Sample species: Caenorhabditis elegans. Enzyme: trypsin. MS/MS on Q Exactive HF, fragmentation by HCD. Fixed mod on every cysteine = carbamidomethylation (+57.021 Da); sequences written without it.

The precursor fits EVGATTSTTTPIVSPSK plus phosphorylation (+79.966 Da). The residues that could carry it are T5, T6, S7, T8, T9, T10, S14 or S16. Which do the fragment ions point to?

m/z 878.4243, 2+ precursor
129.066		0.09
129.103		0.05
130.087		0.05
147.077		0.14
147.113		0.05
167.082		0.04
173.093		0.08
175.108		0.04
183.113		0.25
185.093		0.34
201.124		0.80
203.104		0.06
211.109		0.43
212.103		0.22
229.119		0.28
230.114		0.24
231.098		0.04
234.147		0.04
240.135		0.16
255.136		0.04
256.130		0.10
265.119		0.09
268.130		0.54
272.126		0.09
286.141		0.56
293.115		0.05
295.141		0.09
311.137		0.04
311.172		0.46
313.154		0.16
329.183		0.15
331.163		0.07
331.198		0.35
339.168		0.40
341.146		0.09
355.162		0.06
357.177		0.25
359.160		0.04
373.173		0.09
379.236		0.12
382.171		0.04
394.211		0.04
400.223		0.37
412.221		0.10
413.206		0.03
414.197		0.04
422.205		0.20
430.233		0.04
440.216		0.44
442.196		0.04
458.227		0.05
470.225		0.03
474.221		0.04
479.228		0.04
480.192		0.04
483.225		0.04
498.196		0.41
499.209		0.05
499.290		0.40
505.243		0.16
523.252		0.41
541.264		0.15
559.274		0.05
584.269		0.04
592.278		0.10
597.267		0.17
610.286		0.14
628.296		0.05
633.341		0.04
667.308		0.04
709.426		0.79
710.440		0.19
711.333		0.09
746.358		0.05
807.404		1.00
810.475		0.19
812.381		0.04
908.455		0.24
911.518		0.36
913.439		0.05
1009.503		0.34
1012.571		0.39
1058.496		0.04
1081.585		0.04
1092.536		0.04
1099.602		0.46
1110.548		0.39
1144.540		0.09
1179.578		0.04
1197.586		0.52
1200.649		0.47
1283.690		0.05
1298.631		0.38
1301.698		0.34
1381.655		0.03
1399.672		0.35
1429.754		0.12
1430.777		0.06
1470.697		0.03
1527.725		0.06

The signal assigned to y2+ at 234.147 and y3+ at 331.198 is compatible with S14 and not with S16. The assignment to S14 agrees with y4+ at 498.196, y5+ at 597.267 and y7+ at 807.404, while the assignment to T10 does not. A fit to y4+ at 498.196, y7+ at 807.404 and y8+ at 908.455 is obtained with S14 and not with T9. Localized to S14: EVGATTSTTTPIVS[Phospho]PSK.

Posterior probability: 99%
Assignments: 147.113 = y1+ +K, 234.147 = y2+ +S, 331.198 = y3+ +P, 498.196 = y4+ +S[Phospho], 597.267 = y5+ +V, 807.404 = y7+ +PI, 908.455 = y8+ +T, 1009.503 = y9+ +T, 505.243 = y9++, 1110.548 = y10+ +T, 1197.586 = y11+ +S, 1298.631 = y12+ +T, 1399.672 = y13+ +T, 1470.697 = y14+ +A, 1527.725 = y15+ +G, 229.119 = b2+ +EV, 286.141 = b3+ +G, 357.177 = b4+ +A, 458.227 = b5+ +T, 559.274 = b6+ +T, 129.103 = y1-H2O+, 130.087 = y1-NH3+, 400.223 = y4-H3PO4+, 480.192 = y4-H2O+, 499.290 = y5-H3PO4+, 709.426 = y7-H3PO4+, 810.475 = y8-H3PO4+, 911.518 = y9-H3PO4+, 1012.571 = y10-H3PO4+, 1092.536 = y10-H2O+, 1099.602 = y11-H3PO4+, 1179.578 = y11-H2O+, 1200.649 = y12-H3PO4+, 1301.698 = y13-H3PO4+, 1381.655 = y13-H2O+, 1429.754 = y15-H3PO4+, 211.109 = b2-H2O+, 268.130 = b3-H2O+, 339.168 = b4-H2O+, 440.216 = b5-H2O+, 541.264 = b6-H2O+, 628.296 = b7-H2O+, 201.124 = a2+, 329.183 = a4+, 430.233 = a5+, 129.066 = internal GA, 167.082 = internal PS-H2O, 173.093 = internal AT, 175.108 = internal TT-CO, 185.093 = internal PS, 203.104 = internal TT, 212.103 = internal GAT-H2O, 230.114 = internal GAT, 331.163 = internal GATT